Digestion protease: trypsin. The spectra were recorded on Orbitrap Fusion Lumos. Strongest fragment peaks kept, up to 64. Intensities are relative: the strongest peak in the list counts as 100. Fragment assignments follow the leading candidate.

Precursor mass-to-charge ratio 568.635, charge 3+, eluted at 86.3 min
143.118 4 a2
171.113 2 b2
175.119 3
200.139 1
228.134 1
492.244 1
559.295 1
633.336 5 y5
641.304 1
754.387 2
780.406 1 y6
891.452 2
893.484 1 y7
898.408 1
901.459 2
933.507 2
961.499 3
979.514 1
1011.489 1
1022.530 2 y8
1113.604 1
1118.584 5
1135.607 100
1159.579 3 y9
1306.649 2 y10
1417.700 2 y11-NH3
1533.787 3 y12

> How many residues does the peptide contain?
The peptide has 14 residues.

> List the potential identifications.
AVVQFHELFPNFQK, 99%

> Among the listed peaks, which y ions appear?
y5, y6, y7, y8, y9, y10 and y12.

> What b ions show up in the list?
b2.